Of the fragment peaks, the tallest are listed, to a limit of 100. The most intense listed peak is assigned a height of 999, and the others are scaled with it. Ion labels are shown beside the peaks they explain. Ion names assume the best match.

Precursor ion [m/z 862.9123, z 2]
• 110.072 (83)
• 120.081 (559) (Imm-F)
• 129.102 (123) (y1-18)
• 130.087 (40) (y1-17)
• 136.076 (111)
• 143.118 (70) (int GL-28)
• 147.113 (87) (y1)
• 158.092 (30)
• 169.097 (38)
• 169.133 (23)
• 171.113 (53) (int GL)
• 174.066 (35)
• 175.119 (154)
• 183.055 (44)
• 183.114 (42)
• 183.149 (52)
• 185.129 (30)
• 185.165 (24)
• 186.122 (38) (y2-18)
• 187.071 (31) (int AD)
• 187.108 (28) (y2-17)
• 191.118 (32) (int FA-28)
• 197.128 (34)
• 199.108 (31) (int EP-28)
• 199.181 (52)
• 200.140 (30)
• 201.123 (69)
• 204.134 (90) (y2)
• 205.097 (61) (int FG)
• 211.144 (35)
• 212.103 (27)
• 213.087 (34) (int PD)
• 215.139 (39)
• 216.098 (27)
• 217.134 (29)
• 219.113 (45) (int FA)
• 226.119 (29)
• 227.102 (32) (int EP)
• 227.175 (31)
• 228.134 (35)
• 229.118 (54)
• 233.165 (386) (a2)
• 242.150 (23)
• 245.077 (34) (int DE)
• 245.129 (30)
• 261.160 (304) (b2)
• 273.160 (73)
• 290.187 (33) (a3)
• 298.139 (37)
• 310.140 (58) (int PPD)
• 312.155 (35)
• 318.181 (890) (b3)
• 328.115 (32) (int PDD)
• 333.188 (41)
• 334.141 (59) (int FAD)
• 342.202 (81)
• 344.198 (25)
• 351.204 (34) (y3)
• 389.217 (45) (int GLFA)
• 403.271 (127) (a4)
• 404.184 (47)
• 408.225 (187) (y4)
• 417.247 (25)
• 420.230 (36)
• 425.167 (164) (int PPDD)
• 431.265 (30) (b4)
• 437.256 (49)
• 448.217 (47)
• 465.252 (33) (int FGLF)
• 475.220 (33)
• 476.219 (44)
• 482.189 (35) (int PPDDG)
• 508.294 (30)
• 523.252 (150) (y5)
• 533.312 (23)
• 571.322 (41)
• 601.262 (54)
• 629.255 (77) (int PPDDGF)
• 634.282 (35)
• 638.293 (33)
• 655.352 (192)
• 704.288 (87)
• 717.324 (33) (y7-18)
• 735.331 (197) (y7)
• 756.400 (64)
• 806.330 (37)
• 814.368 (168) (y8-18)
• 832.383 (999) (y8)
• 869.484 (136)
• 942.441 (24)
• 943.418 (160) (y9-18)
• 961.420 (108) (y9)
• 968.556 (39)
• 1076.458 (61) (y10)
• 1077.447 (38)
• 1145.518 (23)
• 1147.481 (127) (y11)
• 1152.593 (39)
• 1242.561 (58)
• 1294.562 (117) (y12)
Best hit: IFGLFADEPPDDGFGK
Conf.: 0.99
Molecular formula: C81H113N17O25; Explained intensity: 69%; Bond coverage: 13 of 15; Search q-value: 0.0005

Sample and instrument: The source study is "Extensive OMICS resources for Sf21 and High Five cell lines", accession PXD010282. Species in the dataset: Spodoptera frugiperda and Trichoplusia ni. Conditions of this sample: strain: Sf21; material: cells; extract: tryptic peptides, high pH reversed-phase prefractionated; method: MaxQuant Andromeda peak list, HCD FTMS. The protease used was trypsin. These are deconvoluted peaks, so an ion of higher charge, the precursor included, can appear at its 1+ m/z.